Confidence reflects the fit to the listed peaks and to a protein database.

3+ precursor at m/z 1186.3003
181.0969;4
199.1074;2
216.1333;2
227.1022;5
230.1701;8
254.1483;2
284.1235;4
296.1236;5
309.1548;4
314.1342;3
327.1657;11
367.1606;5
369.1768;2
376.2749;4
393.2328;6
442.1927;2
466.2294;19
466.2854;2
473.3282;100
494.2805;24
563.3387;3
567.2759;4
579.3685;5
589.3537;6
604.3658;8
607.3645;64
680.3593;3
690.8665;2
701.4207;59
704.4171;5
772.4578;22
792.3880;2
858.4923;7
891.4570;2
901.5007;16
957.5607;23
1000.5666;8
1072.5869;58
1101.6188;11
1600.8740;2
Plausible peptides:
1. (tmt)-YTLPPGVDPTQVSSSLSPEGTLTVEAPMPK(tmt) | confident
Modifications: a TMT 6/10/11-plex tag on the N-terminus and a TMT 6/10/11-plex tag on K30
Calculated mass: 3555.8788 Da
Matched intensity: 96%
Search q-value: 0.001
Protein: Heat shock protein beta-1 (HSPB1, P04792)
Taxon: Homo sapiens
Measured neutral mass: 3555.879 Da
Stretches of unproven order: P5-G6, P9-L22
What each peak is:
- 181.0969: int PT-18
- 199.1074: int PT
- 227.1022: int PE
- 230.1701: intact tag
- 254.1483: int PGV
- 284.1235: int PEG
- 296.1236: int DPT-18
- 309.1548: int PTQ-18
- 314.1342: int DPT
- 327.1657: int PTQ
- 369.1768: int PGVD
- 376.2749: y1
- 393.2328: b1
- 442.1927: int DPTQ
- 466.2294: int PPGVD
- 466.2854: a2
- 473.3282: y2
- 494.2805: b2
- 567.2759: int PGVDPT
- 579.3685: a3
- 589.3537: b3-18
- 604.3658: y3
- 607.3645: b3
- 701.4207: y4
- 704.4171: b4
- 772.4578: y5
- 858.4923: b6
- 901.5007: y6
- 957.5607: b7
- 1000.5666: y7
- 1072.5869: b8
- 1101.6188: y8

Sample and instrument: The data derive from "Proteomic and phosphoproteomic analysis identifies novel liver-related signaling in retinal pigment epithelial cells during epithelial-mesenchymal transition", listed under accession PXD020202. The origin of the sample is Homo sapiens. Sample details: strain: hiPSC-derived retinal pigment epithelium (from IMR-90 fibroblast iPSCs); material: cells. The protein sample was treated with trypsin for digestion. What were the spectra measured on? Q Exactive. Multiply charged fragments may be listed at their singly charged m/z, since the data were charge-deconvoluted.